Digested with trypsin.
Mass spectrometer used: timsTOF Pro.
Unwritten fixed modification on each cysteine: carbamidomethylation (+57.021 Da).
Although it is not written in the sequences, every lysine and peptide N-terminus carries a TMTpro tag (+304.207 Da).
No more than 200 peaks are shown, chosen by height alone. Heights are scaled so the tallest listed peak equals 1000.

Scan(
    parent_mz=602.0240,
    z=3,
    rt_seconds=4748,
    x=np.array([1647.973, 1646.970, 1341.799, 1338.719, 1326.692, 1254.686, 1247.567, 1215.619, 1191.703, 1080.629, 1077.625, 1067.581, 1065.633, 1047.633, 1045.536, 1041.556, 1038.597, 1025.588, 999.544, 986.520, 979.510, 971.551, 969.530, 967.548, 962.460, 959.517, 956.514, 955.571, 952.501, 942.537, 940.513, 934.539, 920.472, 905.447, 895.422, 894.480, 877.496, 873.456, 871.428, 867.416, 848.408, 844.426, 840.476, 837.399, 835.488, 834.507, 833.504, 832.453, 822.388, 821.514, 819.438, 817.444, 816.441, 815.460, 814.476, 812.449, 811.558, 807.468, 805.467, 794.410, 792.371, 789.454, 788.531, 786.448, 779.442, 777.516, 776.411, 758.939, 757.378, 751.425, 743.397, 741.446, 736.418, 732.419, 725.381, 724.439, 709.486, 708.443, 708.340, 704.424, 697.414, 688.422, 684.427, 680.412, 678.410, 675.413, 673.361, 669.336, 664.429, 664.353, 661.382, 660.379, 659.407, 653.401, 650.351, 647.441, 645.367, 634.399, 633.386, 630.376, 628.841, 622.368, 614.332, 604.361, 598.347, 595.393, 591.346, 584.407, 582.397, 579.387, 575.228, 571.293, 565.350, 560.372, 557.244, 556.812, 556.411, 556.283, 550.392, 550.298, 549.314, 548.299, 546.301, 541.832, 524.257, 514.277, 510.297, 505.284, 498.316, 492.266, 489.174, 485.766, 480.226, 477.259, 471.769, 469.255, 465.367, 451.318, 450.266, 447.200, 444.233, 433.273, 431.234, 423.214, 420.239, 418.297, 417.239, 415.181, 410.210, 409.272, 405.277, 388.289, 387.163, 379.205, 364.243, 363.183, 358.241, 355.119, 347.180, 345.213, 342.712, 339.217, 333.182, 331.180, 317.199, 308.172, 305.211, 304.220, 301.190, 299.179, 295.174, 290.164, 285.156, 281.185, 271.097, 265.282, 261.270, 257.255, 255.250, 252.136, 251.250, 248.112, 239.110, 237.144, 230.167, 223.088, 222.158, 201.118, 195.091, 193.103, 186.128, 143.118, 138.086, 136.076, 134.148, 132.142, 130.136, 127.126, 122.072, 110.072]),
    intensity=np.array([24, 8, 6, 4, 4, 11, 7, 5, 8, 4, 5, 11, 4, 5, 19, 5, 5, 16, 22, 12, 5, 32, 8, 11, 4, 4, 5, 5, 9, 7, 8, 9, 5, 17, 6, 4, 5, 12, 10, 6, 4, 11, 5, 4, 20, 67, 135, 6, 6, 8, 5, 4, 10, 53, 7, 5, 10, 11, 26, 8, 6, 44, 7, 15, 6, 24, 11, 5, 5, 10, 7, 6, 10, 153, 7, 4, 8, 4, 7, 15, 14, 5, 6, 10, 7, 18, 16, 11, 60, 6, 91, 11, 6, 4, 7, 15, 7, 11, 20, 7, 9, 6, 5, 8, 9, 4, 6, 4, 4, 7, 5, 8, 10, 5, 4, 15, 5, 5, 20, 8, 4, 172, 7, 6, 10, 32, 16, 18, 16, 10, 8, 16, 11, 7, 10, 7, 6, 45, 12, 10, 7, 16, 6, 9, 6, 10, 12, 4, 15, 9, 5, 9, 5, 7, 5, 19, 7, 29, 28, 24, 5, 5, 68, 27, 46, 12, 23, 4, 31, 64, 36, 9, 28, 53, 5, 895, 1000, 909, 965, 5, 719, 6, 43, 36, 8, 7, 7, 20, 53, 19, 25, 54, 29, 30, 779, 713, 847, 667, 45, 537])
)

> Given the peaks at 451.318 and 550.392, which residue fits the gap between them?
That is a gap of 99.074, so it matches valine (V) (residue mass 99.068).

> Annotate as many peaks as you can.
y1 = 451.318; y2 = 550.392; y3 = 664.429; y4 = 777.516; b1 = 433.273; b2 = 548.299; b3 = 661.382; b4 = 732.419; b6++ = 485.766; b7++ = 514.277; b5-H2O = 815.460; b5-NH3 = 816.441; a1 = 405.277; a3 = 633.386; a4 = 704.424; immonium H = 110.072; intact tag = 305.211; reporter ion = 127.126; reporter ion = 130.136; reporter ion = 132.142; reporter ion = 134.148; b5-NH3 isotope = 817.444

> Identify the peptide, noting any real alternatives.
QDLATHGINVK
Confidence in the match: confident